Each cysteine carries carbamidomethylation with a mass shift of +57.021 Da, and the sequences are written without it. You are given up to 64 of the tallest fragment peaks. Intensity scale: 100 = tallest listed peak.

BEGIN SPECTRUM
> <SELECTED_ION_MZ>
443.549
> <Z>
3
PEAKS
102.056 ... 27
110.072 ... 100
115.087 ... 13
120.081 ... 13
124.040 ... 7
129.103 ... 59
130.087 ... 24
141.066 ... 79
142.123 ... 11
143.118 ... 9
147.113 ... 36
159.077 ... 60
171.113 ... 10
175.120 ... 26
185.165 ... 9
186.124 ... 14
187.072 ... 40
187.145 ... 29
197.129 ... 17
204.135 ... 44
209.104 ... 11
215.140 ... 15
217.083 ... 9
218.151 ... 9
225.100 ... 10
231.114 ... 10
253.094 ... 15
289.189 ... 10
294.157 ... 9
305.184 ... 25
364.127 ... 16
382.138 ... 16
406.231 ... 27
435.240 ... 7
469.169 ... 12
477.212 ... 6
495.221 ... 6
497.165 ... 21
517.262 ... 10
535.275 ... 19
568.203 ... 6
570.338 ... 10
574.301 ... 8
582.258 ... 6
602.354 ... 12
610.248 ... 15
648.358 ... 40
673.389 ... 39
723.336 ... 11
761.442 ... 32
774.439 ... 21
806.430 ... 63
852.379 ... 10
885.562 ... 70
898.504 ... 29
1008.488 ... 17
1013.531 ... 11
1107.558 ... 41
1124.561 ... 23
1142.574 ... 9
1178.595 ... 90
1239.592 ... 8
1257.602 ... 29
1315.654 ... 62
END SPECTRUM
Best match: ADEDHLLETTGK 99%
Modified residues: none; Molecular formula: C55H89N15O23; Calculated mass: 1327.6256 Da; Matched intensity: 47%; Bonds covered: 11 of 11; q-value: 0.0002; Species: Streptomyces rimosus; Observed mass: 1327.625 Da
Fragment annotation:
| m/z | ion |
|---|---|
| 102.056 | Imm-E |
| 110.072 | Imm-H |
| 129.103 | y1-H2O |
| 130.087 | y1-NH3 |
| 147.113 | y1 |
| 159.077 | a2 |
| 186.124 | y2-H2O |
| 187.072 | b2 |
| 204.135 | y2 |
| 305.184 | y3 |
| 364.127 | int. EDH-H2O |
| 382.138 | int. EDH |
| 406.231 | y4 |
| 495.221 | int. EDHL |
| 497.165 | int. DEDH |
| 517.262 | y5-H2O |
| 535.275 | y5 |
| 568.203 | b5 |
| 648.358 | y6 |
| 761.442 | y7 |
| 898.504 | y8 |
| 1013.531 | y9 |
| 1124.561 | y10-H2O |
| 1142.574 | y10 |
| 1239.592 | y11-H2O |
| 1257.602 | y11 |

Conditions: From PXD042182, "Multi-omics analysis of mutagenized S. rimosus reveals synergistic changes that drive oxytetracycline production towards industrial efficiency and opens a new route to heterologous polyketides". Source species: Streptomyces rimosus subsp. rimosus. Conditions of this sample: material: cells. Digestion: trypsin. The measurements were made on Q Exactive HF. Fragment m/z values are singly charged equivalents where a charge could be assigned, and as recorded otherwise.